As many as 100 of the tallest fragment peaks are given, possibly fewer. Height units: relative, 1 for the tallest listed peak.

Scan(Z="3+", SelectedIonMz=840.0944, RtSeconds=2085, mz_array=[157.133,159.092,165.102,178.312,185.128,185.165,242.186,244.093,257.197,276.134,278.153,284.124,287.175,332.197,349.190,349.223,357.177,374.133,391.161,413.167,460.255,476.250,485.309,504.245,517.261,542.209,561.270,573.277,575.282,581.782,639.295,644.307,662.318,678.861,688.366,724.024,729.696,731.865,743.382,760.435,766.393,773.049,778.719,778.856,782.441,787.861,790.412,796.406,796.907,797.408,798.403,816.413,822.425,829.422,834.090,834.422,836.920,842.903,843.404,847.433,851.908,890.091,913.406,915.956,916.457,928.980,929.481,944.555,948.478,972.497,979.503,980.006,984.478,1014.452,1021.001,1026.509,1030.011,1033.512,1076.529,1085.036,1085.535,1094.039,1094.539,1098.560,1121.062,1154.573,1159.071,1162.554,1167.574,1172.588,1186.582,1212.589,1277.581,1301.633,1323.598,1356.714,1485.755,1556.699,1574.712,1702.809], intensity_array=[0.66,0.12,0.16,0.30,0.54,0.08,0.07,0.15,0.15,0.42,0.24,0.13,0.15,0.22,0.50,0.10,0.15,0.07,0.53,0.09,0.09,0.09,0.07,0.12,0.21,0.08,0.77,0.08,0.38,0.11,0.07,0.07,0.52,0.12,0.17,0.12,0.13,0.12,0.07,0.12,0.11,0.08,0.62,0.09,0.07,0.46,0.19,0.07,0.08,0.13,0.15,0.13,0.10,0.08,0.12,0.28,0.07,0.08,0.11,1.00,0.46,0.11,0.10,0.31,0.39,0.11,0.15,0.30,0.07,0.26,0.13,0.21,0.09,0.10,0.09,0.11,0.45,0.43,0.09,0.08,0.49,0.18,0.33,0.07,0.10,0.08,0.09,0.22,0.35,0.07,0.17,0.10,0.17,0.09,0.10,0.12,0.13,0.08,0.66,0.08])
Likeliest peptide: ALFQDIKKPAEDEWGKTPDAMK (near certain, 99%)
Modifications: none
Monoisotopic mass: 2517.2574 Da
Mass error: +1.6 ppm
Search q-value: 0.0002
Residues the ladder does not order: P9-E11, P18-D19
Peak assignments:
847.433 y8
561.270 y5
1574.712 y14
157.133 a2
778.719 y20(3+)
185.128 b2
391.161 int. FQD
662.318 y6
349.190 y3
1085.535 b19(2+)
787.861 y14(2+)
851.908 y15(2+)
1030.011 y18(2+)
1033.512 y9
276.134 int. FQ
916.457 y16(2+) M+1
575.282 b5
1167.574 y20(2+)
1094.539 y19(2+) M+1
915.956 y16(2+)
944.555 b8
834.422 prec-NH3(3+)
972.497 y17(2+)
278.153 y2
332.197 b3
1162.554 y10
517.261 y9(2+)
980.006 b17(2+) M+1
790.412 y7
1094.039 y19(2+)
1277.581 y11
1186.582 b21(2+)
688.366 b6
244.093 int. QD
929.481 b16(2+) M+1
257.197 int. KK
357.177 int. QDI
816.413 y21(3+)
729.696 y19(3+)
1485.755 b13
979.503 b17(2+)
284.124 int. PDA
1356.714 b12
159.092 immonium W
678.861 b12(2+)
504.245 int. LFQD
834.090 prec-H2O(3+)
581.782 y10(2+)
928.980 b16(2+)
843.404 y15-H2O(2+) M+1
1121.062 b20(2+)
1021.001 y18-H2O(2+)
778.856 y14-H2O(2+)
1076.529 b19-H2O(2+)
460.255 b4
413.167 int. PAED
1159.071 y20-NH3(2+)
1556.699 y14-H2O
842.903 y15-H2O(2+)
542.209 int. PAEDE
1702.809 y15
1085.036 y19-H2O(2+)
829.422 y8-H2O
639.295 y11(2+)
242.186 int. IK
644.307 y6-H2O
743.382 b13(2+)
485.309 int. DIKK

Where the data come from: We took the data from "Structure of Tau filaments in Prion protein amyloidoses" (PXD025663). Sample organism: Homo sapiens. Recorded for this sample: material: frontal cortex; clinical group: Alzheimer disease; extract: sarkosyl-insoluble Tau fraction. Protease for the digest: trypsin. Spectra were acquired by HCD fragmentation; the instrument was Orbitrap Fusion Lumos.